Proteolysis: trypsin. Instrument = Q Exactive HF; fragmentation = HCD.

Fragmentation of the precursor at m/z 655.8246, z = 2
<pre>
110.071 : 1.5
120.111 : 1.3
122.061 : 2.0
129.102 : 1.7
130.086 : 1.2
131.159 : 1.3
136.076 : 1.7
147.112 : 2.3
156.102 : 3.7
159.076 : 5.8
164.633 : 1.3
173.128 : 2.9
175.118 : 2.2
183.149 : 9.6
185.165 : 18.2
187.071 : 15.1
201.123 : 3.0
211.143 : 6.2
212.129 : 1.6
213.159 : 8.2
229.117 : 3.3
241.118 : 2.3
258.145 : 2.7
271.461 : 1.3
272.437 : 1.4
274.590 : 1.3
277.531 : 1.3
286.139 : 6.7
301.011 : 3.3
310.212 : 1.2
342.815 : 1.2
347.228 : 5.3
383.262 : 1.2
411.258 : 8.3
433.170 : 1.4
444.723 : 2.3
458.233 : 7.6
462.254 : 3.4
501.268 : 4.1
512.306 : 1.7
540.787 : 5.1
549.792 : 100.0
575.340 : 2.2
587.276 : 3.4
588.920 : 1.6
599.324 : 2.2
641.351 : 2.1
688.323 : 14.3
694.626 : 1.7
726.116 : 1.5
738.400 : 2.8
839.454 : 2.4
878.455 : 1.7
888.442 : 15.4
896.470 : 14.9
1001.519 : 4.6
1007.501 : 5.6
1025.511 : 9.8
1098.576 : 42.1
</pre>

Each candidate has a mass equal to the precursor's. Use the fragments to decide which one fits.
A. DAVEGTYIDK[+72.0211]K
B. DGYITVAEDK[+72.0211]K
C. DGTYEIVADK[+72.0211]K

A, namely DAVEGTYIDK[+72.0211]K.

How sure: 90%
Fragment assignments: 129.102 (y1-H2O), 130.086 (y1-NH3), 136.076 (Y immonium), 147.112 (y1), 159.076 (a2), 187.071 (b2), 258.145 (a3), 286.139 (b3), 347.228 (y2), 462.254 (y3), 575.340 (y4), 738.400 (y5), 839.454 (y6), 878.455 (y7-H2O), 896.470 (y7), 1007.501 (y8-H2O), 1025.511 (y8)